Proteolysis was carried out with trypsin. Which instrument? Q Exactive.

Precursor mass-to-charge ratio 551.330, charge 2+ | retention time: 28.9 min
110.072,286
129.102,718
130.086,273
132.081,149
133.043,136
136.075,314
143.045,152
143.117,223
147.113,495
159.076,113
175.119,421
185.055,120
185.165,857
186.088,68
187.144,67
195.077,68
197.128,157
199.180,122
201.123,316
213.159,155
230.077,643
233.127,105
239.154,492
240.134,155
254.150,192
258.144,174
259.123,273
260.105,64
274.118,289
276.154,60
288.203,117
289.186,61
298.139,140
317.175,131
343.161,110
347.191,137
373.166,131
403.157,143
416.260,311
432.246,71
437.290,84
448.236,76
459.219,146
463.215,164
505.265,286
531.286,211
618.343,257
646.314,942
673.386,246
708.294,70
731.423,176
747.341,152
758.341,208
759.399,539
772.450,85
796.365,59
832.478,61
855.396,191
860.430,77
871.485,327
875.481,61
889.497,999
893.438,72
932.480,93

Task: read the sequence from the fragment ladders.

Precursor m/z = 551.330, charge = 2+, neutral mass = 1100.645 Da.

Series: y; read from: C-terminus; start: water plus a proton (19.018):
y1 147.113: +128.095 = K
y2 276.154: +129.041 = E
y3 347.191: +71.037 = A
y4 448.236: +101.045 = T
y5 505.265: +57.029 = G
y6 618.343: +113.078 = L/I
y7 731.423: +113.080 = L/I
y8 832.478: +101.055 = T
y9 889.497: +57.019 = G
Step from the last y ion to MH+: 212.16 = maybe L/I + V; order not shown

Partial sequence: <212.16>GTLLGTAEK. L is written for L/I.

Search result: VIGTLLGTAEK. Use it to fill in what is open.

Gap 212.16 -> VI (212.152)
Peptide mass: 1100.644 Da (calculated).

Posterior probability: 0.99
Ions assigned: y9 (889.497); a2 (185.165); y1-H2O (129.102); y1 (147.113); y9-H2O (871.485); y5 (505.265); y1-NH3 (130.086); y6 (618.343); y7 (731.423); y2-H2O (258.144); b2 (213.159); y3 (347.191); y4 (448.236); y8 (832.478); y2 (276.154)